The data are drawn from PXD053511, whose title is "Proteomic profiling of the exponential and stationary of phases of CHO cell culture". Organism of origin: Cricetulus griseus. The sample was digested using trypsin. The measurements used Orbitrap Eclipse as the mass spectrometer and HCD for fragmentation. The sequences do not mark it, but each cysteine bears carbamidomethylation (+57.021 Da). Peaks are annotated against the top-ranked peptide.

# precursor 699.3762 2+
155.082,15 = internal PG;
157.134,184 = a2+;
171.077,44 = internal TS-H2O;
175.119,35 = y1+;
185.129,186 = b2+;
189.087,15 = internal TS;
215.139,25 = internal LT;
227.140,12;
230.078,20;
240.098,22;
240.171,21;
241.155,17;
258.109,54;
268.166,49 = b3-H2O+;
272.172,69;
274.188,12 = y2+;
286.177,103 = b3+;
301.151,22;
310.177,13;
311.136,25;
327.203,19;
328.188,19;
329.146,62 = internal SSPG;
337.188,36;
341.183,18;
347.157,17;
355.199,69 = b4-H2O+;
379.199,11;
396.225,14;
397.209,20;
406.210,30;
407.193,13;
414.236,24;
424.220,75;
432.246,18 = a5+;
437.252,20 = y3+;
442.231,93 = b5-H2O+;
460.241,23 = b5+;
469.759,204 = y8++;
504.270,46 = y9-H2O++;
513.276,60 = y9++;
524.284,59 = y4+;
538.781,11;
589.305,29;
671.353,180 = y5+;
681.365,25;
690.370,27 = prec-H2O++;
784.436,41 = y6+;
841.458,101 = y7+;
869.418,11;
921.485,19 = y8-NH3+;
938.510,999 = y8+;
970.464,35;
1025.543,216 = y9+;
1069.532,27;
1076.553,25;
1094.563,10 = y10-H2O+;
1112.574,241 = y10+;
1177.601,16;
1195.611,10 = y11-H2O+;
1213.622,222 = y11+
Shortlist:
- ALTSSPGIFSYVR, 99%
Calculated monoisotopic mass: 1396.7351 Da; Mass error: +2.0 ppm; Cleavages seen: 11 of 12; Stretches of unproven order: A1-L2